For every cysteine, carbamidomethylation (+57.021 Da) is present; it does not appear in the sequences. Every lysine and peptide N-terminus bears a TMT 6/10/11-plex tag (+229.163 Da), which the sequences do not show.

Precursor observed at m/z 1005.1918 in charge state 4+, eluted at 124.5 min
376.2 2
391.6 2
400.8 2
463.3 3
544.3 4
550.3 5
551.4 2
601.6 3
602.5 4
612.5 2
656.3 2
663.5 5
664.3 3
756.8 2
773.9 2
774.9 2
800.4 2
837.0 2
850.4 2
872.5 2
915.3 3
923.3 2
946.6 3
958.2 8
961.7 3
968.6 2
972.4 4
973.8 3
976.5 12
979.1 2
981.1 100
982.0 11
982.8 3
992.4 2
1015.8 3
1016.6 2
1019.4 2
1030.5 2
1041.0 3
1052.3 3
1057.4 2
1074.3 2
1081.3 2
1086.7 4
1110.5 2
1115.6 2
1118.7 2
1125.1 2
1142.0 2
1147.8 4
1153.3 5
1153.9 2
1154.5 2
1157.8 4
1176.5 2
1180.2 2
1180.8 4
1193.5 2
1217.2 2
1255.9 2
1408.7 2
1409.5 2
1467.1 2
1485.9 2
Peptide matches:
1. IALESEGRPEEQMESDNCS(ph)GGDDDWTHLSSK (prob. 85%)
2. IALESEGRPEEQMES(ph)DNCSGGDDDWTHLSSK (prob. 10%)
The fragments leave the site open.
Formula: C156[13C]8H256N43[15N]2O66PS2
Monoisotopic mass: 4016.7447 Da
Bonds covered: 8 of 30
Source protein: Sequestosome-1 (SQSTM1, Q13501)
Position in protein: 314-344
Measured neutral mass: 4016.738 Da
Annotated peaks, assuming the first: 463.3 [y2], 544.3 [y7(2+)], 550.3 [y3], 551.4 [y3 M+1], 663.5 [y4], 800.4 [y5], 872.5 [b6], 958.2 [b15(2+)], 981.1 [p-H3PO4(4+)], 1052.3 [y16(2+)], 1176.5 [y19-H3PO4(2+)], 1408.7 [b23(2+)]

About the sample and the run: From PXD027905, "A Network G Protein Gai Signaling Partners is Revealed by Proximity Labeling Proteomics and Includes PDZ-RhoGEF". The sample was taken from Homo sapiens. The protease here was trypsin. Recorded with CID fragmentation (instrument: Orbitrap Fusion). Fragment masses are of low resolution, good to about 0.5 m/z.